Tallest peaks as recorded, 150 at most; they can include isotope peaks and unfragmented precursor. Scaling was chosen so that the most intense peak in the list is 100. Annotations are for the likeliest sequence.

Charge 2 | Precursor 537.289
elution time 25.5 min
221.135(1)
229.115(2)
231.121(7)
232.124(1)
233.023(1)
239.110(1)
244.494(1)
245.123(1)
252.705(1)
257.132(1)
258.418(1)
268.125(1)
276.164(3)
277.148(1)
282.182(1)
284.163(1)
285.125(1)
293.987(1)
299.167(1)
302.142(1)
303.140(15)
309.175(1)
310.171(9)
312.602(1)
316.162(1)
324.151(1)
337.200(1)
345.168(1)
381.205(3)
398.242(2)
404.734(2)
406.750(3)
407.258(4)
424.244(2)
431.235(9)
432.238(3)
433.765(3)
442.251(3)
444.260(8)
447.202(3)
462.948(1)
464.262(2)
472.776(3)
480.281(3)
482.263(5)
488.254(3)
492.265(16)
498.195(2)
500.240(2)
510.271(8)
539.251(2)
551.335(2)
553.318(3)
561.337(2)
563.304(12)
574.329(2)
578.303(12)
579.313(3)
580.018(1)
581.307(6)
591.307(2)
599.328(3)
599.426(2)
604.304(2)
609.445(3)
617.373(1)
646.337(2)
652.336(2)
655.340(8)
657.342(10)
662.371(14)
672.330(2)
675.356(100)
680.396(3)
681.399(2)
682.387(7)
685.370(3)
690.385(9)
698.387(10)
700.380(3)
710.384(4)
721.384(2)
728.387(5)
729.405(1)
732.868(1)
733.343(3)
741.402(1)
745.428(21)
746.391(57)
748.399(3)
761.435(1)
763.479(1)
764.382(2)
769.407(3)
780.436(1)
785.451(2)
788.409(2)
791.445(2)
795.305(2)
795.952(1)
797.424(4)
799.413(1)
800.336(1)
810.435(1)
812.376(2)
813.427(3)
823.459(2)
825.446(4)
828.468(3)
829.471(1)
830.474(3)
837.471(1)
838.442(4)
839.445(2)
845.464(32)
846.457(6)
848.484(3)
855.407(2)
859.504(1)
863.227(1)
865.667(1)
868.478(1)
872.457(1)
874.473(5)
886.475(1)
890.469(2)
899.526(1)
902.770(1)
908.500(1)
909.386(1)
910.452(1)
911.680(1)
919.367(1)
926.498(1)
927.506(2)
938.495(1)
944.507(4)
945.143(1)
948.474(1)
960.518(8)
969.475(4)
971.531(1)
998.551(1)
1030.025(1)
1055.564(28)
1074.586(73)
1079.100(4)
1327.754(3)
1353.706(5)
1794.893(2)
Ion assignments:
675.356: y5
746.391: y6
845.464: y7
303.140: y2
578.303: y4
431.235: y3
310.171: b3-H2O
444.260: int APFK
510.271: int PFKH
846.457: y7+i
944.507: y8
579.313: y4+i
432.238: y3+i
472.776: y8(2+)
381.205: b4-H2O
927.506: y8-NH3
890.469: b8-H2O
464.262: y8-NH3(2+)
229.115: b2
316.162: int APF
908.500: b8
Best candidate: EVVAPFKHF - confident, 99%
Modified residues: none
Elemental formula: C53H76N12O12
Theoretical neutral mass: 1072.5706 Da
Share of listed intensity explained: 39%
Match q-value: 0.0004
Protein: Ankyrin repeat domain-containing protein 13C (ANKRD13C, Q8N6S4)
Location: 471-479

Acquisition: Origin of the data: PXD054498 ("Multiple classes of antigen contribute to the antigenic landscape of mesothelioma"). The biological source of the sample is Homo sapiens. The peptides were analyzed without enzymatic digestion. Spectrometer: Bruker Daltonics timsTOF series.